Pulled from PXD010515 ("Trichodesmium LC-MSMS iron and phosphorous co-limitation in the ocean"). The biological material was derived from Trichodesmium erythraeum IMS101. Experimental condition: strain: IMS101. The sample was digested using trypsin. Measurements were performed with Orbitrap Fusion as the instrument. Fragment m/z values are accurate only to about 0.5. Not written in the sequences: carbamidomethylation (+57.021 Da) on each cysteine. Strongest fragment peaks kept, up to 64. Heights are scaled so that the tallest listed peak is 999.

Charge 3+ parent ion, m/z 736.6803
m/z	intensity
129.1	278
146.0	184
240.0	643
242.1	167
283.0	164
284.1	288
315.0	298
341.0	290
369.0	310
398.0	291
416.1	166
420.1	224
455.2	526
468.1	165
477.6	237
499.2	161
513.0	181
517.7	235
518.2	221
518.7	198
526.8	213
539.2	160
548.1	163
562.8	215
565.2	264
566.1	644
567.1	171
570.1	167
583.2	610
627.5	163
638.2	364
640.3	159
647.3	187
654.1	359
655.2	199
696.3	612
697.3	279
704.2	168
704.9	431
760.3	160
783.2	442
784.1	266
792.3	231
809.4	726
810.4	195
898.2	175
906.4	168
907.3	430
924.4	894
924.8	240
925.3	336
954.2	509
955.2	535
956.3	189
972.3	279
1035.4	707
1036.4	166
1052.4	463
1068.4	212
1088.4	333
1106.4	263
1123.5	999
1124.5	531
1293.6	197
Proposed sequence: QQEGNDENGLAQDLLQNGHK
Confidence in the match: 99%
Molecular formula: C89H142N30O36; Precursor mass error: -0.6 ppm; Explained intensity: 63%; Cleavages seen: 13 of 19; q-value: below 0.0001; Taxon: Trichodesmium erythraeum; Precursor neutral mass: 2207.019 Da; Order taken from the database: Q1-D6, H19-K20
Fragment annotation: 129.1 -> y1-H2O or b2++; 240.0 -> b2-NH3; 284.1 -> y2; 341.0 -> y3; 369.0 -> b3-NH3; 455.2 -> y4; 513.0 -> y14+++; 526.8 -> y9++; 539.2 -> b5-H2O; 562.8 -> y10++; 565.2 -> y5-H2O; 583.2 -> y5; 647.3 -> y12++; 654.1 -> b6-H2O; 655.2 -> b6-H2O M+1; 696.3 -> y6; 697.3 -> y6 M+1; 704.2 -> y13++; 783.2 -> b7-H2O; 792.3 -> y7-NH3; 809.4 -> y7; 810.4 -> y7 M+1; 898.2 -> b8-NH3; 906.4 -> y8-H2O; 924.4 -> y8; 955.2 -> b9-NH3; 956.3 -> b9-NH3 M+1; 972.3 -> b9; 1035.4 -> y9-NH3; 1036.4 -> y9-NH3 M+1; 1052.4 -> y9; 1068.4 -> b10-NH3; 1123.5 -> y10; 1124.5 -> y10 M+1; 1293.6 -> y12